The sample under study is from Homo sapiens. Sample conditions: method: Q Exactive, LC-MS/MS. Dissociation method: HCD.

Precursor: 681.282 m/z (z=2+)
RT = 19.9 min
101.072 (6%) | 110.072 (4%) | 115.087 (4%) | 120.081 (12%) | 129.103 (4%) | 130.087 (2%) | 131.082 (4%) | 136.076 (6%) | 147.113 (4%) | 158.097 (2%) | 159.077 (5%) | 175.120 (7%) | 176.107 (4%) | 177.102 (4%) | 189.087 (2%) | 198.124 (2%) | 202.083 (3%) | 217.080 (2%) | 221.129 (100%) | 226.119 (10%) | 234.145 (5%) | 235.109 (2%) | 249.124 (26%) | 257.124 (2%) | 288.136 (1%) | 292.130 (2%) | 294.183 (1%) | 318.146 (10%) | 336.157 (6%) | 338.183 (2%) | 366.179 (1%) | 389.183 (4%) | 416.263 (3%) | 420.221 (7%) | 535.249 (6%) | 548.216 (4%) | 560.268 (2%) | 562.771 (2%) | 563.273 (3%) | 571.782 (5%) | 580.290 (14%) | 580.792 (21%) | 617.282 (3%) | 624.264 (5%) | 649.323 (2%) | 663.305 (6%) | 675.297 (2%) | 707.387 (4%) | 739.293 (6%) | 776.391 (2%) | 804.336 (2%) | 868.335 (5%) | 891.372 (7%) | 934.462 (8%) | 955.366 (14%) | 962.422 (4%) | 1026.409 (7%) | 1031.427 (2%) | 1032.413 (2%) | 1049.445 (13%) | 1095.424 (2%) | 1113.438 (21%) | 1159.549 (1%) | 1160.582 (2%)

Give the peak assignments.
147.113  y1 +K
234.145  y2 +S
624.264  y5 +NM(+15.99)E
739.293  y6 +D
868.335  y7 +E
955.366  y8 +S
1026.409  y9 +A
1113.438  y10 +S
249.124  b2 +TF
336.157  b3 +S
129.103  y1-H2O
130.087  y1-NH3
560.268  y5-CH4SO
675.297  y6-CH4SO
804.336  y7-CH4SO
891.372  y8-CH4SO
1049.445  y10-CH4SO
1095.424  y10-H2O
548.216  y10-H2O(2+)
318.146  b3-H2O
389.183  b4-H2O
221.129  a2
131.082  internal SA-CO
159.077  internal SA
189.087  internal SE-CO
217.080  internal SE
235.109  internal FS
120.081  Imm-F

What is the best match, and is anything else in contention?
{"TFSASEDNM(+15.99)ESK": "very strong, 99%"}

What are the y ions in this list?
y1, y2, y5, y6, y7, y8, y9 and y10.

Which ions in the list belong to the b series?
b2 and b3.

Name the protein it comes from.
S-methylmethionine--homocysteine S-methyltransferase BHMT2 (BHMT2, Q9H2M3), residues 75 to 86.